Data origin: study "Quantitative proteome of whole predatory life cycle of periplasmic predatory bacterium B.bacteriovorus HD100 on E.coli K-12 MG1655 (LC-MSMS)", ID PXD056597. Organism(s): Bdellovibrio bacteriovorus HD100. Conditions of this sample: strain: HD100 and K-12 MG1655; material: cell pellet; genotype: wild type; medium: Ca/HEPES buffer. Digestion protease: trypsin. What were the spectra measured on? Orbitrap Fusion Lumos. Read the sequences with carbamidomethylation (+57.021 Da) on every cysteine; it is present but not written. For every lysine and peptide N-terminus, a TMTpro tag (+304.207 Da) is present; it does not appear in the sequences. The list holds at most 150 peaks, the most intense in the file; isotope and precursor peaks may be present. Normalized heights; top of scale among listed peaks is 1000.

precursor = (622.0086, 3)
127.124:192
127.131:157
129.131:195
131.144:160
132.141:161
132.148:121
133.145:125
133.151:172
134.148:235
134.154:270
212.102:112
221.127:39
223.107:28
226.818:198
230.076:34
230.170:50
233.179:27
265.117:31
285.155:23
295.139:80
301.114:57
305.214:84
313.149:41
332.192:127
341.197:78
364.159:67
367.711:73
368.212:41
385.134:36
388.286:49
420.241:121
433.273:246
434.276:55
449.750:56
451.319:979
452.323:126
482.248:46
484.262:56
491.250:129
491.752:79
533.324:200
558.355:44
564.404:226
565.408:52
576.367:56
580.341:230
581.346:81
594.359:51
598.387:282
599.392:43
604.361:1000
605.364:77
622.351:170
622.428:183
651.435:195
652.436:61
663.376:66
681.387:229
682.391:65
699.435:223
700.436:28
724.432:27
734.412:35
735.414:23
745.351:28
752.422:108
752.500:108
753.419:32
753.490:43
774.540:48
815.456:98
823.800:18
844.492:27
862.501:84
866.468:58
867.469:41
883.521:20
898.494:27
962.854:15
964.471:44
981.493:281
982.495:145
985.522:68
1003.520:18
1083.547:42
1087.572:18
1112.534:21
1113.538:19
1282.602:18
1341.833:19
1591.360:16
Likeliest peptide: QFTANDMTSLK
Conf.: 99%
Monoisotopic mass: 1863.0057 Da; Precursor mass error: -0.9 ppm; Share of listed intensity explained: 54%; Bonds covered: 10 of 10; Source protein: Putative transporter (Bd0489, Q6MQH8); Location: 153-163; Protein's organism: Bdellovibrio bacteriovorus; Order not fixed by the main ion series: none
Matched peaks:
mz,ion
451.319,y1
981.493,b6
134.154,reporter ion
433.273,b1
134.148,reporter ion
580.341,b2
681.387,b3
564.404,y2
129.131,reporter ion
651.435,y3
127.124,reporter ion
133.151,reporter ion
132.141,reporter ion
131.144,reporter ion
127.131,reporter ion
982.495,b6 isotope
452.323,y1 isotope
133.145,reporter ion
132.148,reporter ion
752.422,b4
305.214,intact tag
581.346,b2 isotope
663.376,b3-H2O
682.391,b3 isotope
652.436,y3 isotope
866.468,b5
301.114,internal AND
434.276,b1 isotope
565.408,y2 isotope
964.471,b6-NH3
867.469,b5 isotope
734.412,b4-H2O
753.419,b4 isotope
724.432,a4
735.414,b4-H2O isotope
1112.534,b7
883.521,y5
1113.538,b7 isotope
1282.602,b9-H2O